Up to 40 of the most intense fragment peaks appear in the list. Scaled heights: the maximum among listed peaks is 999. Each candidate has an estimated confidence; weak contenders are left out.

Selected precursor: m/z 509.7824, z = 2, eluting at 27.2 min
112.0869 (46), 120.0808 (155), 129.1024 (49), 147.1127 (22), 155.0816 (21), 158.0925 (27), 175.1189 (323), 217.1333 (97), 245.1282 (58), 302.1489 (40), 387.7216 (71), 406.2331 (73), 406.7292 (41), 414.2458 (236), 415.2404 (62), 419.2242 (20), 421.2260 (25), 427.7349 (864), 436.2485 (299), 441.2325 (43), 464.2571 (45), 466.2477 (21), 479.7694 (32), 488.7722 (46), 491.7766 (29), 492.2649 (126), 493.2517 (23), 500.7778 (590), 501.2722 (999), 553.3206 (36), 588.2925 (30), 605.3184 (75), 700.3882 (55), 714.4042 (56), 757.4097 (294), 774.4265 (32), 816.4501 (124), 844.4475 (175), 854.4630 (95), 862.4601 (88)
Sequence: FPGFRPAAR [0.99]
Modified residues: none
Mass error: -0.6 ppm
Bond coverage: 5 of 8
Observed mass: 1017.550 Da
Stretches of unproven order: F4-R5, P6-A8
Fragment ions: 112.0869 (R-NH3 immonium), 120.0808 (F immonium), 155.0816 (PG internal), 158.0925 (y1-NH3), 175.1189 (y1), 217.1333 (a2), 245.1282 (b2), 302.1489 (b3), 387.7216 (y7++), 414.2458 (y4), 427.7349 (y8-NH3++), 436.2485 (y8++), 500.7778 (prec-H2O++), 501.2722 (prec-NH3++), 553.3206 (y5-NH3), 588.2925 (b5-NH3), 605.3184 (b5), 700.3882 (y6-NH3), 757.4097 (y7-NH3), 816.4501 (a8), 844.4475 (b8), 854.4630 (y8-NH3)

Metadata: Sample conditions: run type: standard. The data were collected using HCD fragmentation. The sample consists of synthetic peptides.